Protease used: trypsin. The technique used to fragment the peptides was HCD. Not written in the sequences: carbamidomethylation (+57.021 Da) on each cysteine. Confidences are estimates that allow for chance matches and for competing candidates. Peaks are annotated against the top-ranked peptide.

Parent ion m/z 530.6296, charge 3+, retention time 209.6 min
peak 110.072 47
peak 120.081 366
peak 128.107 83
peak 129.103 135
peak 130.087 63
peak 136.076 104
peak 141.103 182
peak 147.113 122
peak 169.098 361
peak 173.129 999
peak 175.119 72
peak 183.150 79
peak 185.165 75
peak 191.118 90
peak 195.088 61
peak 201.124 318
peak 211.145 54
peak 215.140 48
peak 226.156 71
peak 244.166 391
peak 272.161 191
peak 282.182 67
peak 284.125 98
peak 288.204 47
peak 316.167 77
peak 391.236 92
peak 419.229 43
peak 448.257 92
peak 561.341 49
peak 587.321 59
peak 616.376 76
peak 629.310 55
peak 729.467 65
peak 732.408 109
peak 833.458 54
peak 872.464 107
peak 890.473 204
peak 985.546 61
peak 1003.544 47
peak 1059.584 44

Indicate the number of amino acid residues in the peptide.
Residues: 16.

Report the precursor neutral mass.
1588.867 Da, found by subtracting 1.00728 from the m/z and multiplying the difference by 3.

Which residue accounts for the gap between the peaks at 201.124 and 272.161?
The peaks are 71.037 apart, matching alanine (A) with residue mass 71.037.

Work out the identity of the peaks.
y1 = 147.113, y2 = 244.166, y3 = 391.236, y4 = 448.257, y5 = 561.341, y7 = 732.408, y8 = 833.458, y9 = 890.473, b2 = 201.124, b3 = 272.161, b4 = 419.229, b6 = 587.321, y1-18 = 129.103, y1-17 = 130.087, y2-18 = 226.156, y9-18 = 872.464, y10-18 = 985.546, a2 = 173.129, int(PA-28) = 141.103, int(PA) = 169.098, int(PAI) = 282.182, int(AFP) = 316.167, Imm-F = 120.081

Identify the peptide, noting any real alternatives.
1. SIAFPAIGTGNLGFPK (99%)

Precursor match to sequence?
A theoretical m/z of 530.6277 puts the error at +3.5 ppm.

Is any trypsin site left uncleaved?
None present.

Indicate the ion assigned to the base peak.
The peak at m/z 173.129 is the ion a2, which here means the first 2 residues (SI), charge 1+, minus CO.

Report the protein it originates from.
Protein mono-ADP-ribosyltransferase PARP14 (PARP14, Q460N5), residues 1126 to 1141.